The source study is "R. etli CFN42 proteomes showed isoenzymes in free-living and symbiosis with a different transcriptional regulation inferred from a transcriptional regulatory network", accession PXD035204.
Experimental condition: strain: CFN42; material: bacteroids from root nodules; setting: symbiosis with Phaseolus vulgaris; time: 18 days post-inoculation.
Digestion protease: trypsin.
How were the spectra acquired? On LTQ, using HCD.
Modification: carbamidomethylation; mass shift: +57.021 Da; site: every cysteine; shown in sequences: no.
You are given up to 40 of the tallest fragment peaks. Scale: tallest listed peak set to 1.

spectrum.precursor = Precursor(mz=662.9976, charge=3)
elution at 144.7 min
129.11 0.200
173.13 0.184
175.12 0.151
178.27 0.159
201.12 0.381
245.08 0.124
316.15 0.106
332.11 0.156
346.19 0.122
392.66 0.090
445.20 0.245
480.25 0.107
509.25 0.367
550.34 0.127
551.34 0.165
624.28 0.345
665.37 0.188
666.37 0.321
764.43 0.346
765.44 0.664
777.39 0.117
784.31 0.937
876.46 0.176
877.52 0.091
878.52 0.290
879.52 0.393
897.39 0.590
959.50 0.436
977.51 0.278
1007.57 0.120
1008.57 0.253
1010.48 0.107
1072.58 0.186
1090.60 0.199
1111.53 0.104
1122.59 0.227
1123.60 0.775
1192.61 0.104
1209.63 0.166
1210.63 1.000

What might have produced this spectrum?
1) DLGPGHTVVTILCDYGNR, probability 0.99

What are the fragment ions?
175.12: y1+
346.19: y3+
509.25: y4+
624.28: y5+
784.31: y6+
392.66: y6++
897.39: y7+
1010.48: y8+
1111.53: y9+
777.39: b8+
876.46: b9+
977.51: b10+
1090.60: b11+
959.50: b10-H2O+
480.25: b10-H2O++
1072.58: b11-H2O+
201.12: a2+

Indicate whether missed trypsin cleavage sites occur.
There are none.

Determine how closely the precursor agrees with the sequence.
The theoretical value, m/z 662.9949, yields a relative error of +4.1 ppm.

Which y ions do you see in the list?
y1, y3, y4, y5, y6, y7, y8 and y9.

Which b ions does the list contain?
b8, b9, b10 and b11.